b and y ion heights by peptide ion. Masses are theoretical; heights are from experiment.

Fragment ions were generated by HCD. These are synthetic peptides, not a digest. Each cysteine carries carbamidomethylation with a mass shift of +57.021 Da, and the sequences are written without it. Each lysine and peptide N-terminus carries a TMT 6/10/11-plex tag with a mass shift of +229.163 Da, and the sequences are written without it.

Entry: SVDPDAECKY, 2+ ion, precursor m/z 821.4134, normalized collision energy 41
317.202 36 b1
416.271 15 b2
531.298 100 b3
539.339 11 y2
628.350 1 b4
699.370 18 y3
743.377 24 b5
814.414 5 b6
828.412 7 y4
899.449 19 y5
943.457 6 b7
1014.476 3 y6
1103.488 2 b8
1111.529 30 y7
1226.556 3 y8

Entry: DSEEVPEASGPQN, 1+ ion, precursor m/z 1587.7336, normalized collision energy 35
345.197 12 b1
358.172 14 y3
415.194 7 y4
432.229 5 b2
502.226 4 y5
561.272 16 b3
573.263 4 y6
690.314 100 b4
789.383 79 b5
799.358 23 y8
886.436 4 b6
898.427 1 y9
1015.478 21 b7
1086.515 12 b8
1173.547 8 b9
1230.569 5 b10
1455.680 2 b12

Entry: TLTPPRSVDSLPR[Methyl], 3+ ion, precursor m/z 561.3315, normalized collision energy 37
189.135 33 y1
286.187 13 y2
331.218 19 b1
399.271 6 y3
444.302 27 b2
448.282 21 b6^2+
486.303 96 y4
491.798 2 b7^2+
520.796 3 y9^2+
541.332 7 b8^2+
545.350 80 b3
569.322 19 y10^2+
598.845 100 b9^2+
601.330 25 y5
619.846 10 y11^2+
642.361 41 b10^2+
676.388 15 y12^2+
698.904 35 b11^2+
700.399 10 y6
747.430 8 b12^2+
787.431 31 y7
1040.585 5 y9
1283.716 3 b10

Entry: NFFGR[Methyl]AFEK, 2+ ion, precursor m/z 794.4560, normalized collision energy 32
344.213 40 b1
376.276 100 y1
433.248 12 b5^2+
475.785 12 y6^2+
491.282 30 b2
505.318 13 y2
549.319 10 y7^2+
606.822 28 b8^2+
622.853 14 y8^2+
638.350 26 b3
652.387 27 y3
695.371 19 b4
723.424 48 y4
865.488 17 b5
950.562 14 y6
1097.630 16 y7
1212.636 41 b8

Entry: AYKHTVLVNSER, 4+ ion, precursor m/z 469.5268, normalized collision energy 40
175.119 53 y1
301.207 9 b1
304.162 3 y2
320.201 13 b4^3+
353.883 16 b5^3+
391.194 8 y3
411.268 100 b3^2+
464.271 7 b2
479.797 43 b4^2+
505.237 25 y4
530.321 16 b5^2+
579.855 6 b6^2+
604.305 25 y5
636.397 4 b7^2+
717.389 29 y6
816.457 5 y7

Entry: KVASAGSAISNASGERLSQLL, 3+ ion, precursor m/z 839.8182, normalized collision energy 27
245.186 16 y2
379.270 11 b3^2+
422.786 11 b4^2+
458.305 11 b5^2+
486.816 11 b6^2+
530.332 26 b7^2+
565.850 89 b8^2+
622.392 100 b9^2+
665.908 47 b10^2+
722.930 26 b11^2+
729.462 5 y6
758.448 95 b12^2+
801.964 21 b13^2+
830.475 5 b14^2+
894.996 5 b15^2+
915.526 11 y8
973.047 5 b16^2+
1002.558 21 y9
1029.589 11 b17^2+
1073.105 11 b18^2+
1073.595 16 y10
1137.134 16 b19^2+
1187.638 11 y11
1274.670 26 y12
1387.754 5 y13

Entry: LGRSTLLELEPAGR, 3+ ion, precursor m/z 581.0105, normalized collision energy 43
175.119 34 y1
200.619 5 y4^2+
232.140 8 y2
278.692 12 b3^2+
303.178 6 y3
322.208 3 b4^2+
343.254 8 b1
372.732 7 b5^2+
400.230 100 y4
429.274 11 b6^2+
485.816 16 b7^2+
529.273 11 y5
550.337 59 b8^2+
556.377 1 b3
606.879 17 b9^2+
642.357 22 y6
671.401 16 b10^2+
699.889 2 y13^2+
719.927 2 b11^2+
744.457 1 b5
771.400 17 y7
783.956 3 b13^2+
857.541 2 b6
884.484 10 y8
970.625 2 b7
997.568 4 y9
1098.615 2 y10
1099.667 7 b8
1185.647 5 y11

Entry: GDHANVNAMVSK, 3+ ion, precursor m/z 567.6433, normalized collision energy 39
270.142 43 b3^2+
305.661 33 b4^2+
362.682 100 b5^2+
376.276 29 y1
402.219 17 b2
412.217 27 b6^2+
463.308 62 y2
469.238 41 b7^2+
504.757 37 b8^2+
539.278 33 b3
546.308 3 y8^2+
562.376 43 y3
610.315 15 b4
693.417 25 y4
724.358 12 b5
764.454 18 y5
878.497 11 y6

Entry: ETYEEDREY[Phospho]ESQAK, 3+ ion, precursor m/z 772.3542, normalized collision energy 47
359.213 100 b1
376.276 87 y1
447.313 55 y2
460.260 75 b2
575.371 12 y3
576.772 7 b7^2+
623.324 39 b3
662.403 27 y4
752.366 55 b4
791.446 11 y5
881.409 29 b5
996.436 29 b6